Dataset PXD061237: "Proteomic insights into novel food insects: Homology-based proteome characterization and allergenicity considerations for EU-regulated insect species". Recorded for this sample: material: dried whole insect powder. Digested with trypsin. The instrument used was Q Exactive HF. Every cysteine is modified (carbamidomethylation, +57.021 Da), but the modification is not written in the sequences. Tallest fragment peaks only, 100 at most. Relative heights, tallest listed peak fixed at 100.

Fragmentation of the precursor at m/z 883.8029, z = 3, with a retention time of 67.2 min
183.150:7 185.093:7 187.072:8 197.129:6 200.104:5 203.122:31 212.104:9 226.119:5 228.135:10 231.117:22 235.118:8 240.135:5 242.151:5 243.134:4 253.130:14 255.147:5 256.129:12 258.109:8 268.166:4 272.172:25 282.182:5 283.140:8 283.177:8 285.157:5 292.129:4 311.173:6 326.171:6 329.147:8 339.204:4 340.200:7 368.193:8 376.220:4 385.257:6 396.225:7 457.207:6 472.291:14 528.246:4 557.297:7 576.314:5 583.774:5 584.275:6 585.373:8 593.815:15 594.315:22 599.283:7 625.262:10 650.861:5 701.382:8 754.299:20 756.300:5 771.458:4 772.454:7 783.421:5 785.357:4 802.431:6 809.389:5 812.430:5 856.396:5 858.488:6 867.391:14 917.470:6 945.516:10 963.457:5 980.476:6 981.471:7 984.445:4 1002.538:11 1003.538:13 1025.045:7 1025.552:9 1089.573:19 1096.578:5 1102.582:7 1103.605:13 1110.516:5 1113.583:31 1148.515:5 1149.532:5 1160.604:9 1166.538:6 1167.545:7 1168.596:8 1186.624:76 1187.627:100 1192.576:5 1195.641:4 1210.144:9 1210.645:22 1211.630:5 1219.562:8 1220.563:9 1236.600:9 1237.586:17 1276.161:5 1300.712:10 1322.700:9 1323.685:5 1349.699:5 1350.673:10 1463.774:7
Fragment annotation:
y2 272.17
y3 385.26
y4 472.29
y5 585.37
y6 771.46
y7 858.49
y8 945.52
y9 1002.54
y10 1089.57
y11 1186.62
y11(2+) 593.82
y19(2+) 1025.05
y22(2+) 1160.60
y23(2+) 1210.14
b2 231.12
b7 754.30
b8 867.39
b9 980.48
b11 1166.54
b12 1237.59
b13 1350.67
y2-NH3 255.15
y4-NH3(2+) 228.14
b11-H2O 1148.52
b12-H2O 1219.56
a2 203.12
internal GAI 242.15
internal EGA 258.11
internal PSGS 329.15
b9 iso1 981.47
y9 iso1 1003.54
y19(2+) iso1 1025.55
b11 iso1 1167.55
y11 iso1 1187.63
y23(2+) iso1 1210.65
b12-H2O iso1 1220.56
Assignment: VMVDGVELLEGAILPSGSSWLSLPR, carrying an aluminium ion in place of three protons (+23.958 Da) at an undetermined site, probable
Observed mass: 2648.387 Da